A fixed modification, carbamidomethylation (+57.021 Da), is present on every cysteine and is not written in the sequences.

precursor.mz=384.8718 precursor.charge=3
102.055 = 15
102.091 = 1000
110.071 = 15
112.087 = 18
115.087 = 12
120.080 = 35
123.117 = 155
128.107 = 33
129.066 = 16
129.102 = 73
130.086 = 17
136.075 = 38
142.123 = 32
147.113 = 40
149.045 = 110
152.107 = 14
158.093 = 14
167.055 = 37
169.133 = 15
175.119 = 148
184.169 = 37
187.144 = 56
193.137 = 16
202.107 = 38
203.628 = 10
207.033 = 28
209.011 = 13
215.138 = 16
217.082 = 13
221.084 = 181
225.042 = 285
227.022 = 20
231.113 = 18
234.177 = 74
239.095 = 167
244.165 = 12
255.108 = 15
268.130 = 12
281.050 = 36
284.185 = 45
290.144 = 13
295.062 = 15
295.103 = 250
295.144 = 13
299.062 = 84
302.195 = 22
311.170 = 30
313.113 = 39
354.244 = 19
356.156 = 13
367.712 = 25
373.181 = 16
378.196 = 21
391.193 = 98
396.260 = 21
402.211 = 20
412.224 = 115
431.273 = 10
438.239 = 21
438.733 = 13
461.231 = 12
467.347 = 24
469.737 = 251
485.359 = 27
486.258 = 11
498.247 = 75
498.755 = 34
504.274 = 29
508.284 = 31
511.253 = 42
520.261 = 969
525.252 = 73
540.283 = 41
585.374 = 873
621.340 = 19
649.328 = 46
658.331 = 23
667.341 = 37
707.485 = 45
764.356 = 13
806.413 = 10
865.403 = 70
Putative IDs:
  LTDRYITDR 99%
Modifications: none; Error: +0.1 ppm; Intensity explained: 29%; Cleavages seen: 8 of 8; Measured neutral mass: 1151.594 Da; Order not fixed by the main ion series: none
Peak annotations:
| m/z | ion |
|---|---|
| 175.12 | y1 |
| 290.14 | y2 |
| 391.19 | y3 |
| 504.27 | y4 |
| 667.34 | y5 |
| 412.22 | y6(2+) |
| 469.74 | y7(2+) |
| 520.26 | y8(2+) |
| 215.14 | b2 |
| 649.33 | b5 |
| 158.09 | y1-17 |
| 373.18 | y3-18 |
| 806.41 | y6-17 |
| 511.25 | y8-18(2+) |
| 187.14 | a2 |
| 112.09 | immonium R-17 |
| 136.08 | immonium Y |

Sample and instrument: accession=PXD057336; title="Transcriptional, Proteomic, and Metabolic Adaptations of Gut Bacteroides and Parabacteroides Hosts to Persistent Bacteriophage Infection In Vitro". The enzyme used for digestion was trypsin. The spectra come from Orbitrap Exploris 480, and fragmentation was by HCD.